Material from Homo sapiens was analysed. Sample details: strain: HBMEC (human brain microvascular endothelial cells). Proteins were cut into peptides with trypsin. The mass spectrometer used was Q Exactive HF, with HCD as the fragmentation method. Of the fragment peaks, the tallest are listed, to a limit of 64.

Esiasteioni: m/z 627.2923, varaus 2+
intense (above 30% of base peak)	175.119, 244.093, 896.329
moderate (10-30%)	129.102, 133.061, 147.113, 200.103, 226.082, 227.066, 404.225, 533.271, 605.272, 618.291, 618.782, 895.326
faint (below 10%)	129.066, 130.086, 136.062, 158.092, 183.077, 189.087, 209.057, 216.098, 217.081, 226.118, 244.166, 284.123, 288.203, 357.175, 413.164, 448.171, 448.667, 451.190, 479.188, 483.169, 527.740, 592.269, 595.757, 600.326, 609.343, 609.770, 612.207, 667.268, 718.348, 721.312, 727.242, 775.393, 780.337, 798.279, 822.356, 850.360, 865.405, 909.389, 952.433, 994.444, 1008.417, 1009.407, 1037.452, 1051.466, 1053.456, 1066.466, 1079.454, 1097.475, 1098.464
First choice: AQQELEEQTR with a sodium ion in place of a proton (+21.982 Da) (unlocalised)
Match confidence: highly likely
Measured neutral mass: 1252.570 Da
Annotated peaks: 158.092 = y1-NH3, 175.119 = y1, 183.077 = b2-NH3, 200.103 = b2, 404.225 = y3, 451.190 = a4, 479.188 = b4, 527.740 = y8++, 533.271 = y4, 592.269 = b5, 618.291 = parent-H2O++, 618.782 = parent-NH3++, 721.312 = b6, 775.393 = y6, 822.356 = a7, 850.360 = b7, 909.389 = y7-NH3, 1037.452 = y8-NH3, 1051.466 = a9, 1079.454 = b9